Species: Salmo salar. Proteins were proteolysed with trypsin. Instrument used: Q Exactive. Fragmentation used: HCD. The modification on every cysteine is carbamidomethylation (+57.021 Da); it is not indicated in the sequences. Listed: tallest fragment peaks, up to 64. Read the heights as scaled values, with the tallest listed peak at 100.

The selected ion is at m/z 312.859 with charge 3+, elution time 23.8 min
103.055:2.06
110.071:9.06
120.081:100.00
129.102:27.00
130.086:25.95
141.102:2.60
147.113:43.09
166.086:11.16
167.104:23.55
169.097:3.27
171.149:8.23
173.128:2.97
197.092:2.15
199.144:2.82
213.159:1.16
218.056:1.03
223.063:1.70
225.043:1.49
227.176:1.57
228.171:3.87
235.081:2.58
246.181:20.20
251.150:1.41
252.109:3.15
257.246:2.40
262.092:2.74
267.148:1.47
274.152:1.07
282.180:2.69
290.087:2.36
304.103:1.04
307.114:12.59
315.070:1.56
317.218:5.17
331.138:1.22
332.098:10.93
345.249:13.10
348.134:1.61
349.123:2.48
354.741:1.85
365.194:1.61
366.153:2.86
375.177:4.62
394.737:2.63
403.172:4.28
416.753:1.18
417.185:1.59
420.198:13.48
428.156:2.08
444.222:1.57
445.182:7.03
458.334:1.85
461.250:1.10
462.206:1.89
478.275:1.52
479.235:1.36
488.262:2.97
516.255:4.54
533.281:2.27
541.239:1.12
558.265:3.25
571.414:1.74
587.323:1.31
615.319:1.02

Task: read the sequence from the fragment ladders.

Since the precursor at m/z 312.859 has charge 3+, its neutral mass is 935.555 Da.

From a start of water plus a proton (19.018), the y ions read from the C-terminal end:
y1 147.113: +128.095 = K
y2 246.181: +99.068 = V
y3 345.249: +99.068 = V
y4 458.334: +113.085 = L/I
y5 571.414: +113.080 = L/I
What is left from the last y ion to MH+: 365.15 = a gap, not read here

The b ions, taken from the N-terminus, build up from a proton (1.007):
b ion 366.153: +365.146 = a gap, not read here
b ion 479.235: +113.082 = L/I

Putting the steps together: {365.146}LLVVK. This is not a full sequence. L is written for L/I.

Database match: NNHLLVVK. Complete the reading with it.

365.146 = NNH (calculated 365.145)
The peptide's calculated mass is 935.555 Da.

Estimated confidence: 0.99
Annotated peaks: y1+ 147.113, y2+ 246.181, y3+ 345.249, y3++ 173.128, y4+ 458.334, y5+ 571.414, y6++ 354.741, b3+ 366.153, b4+ 479.235, y1-H2O+ 129.102, y1-NH3+ 130.086, y2-H2O+ 228.171, b3-NH3+ 349.123, b4-NH3+ 462.206, internal NHL 365.194, internal NHLL 478.275, imm H 110.071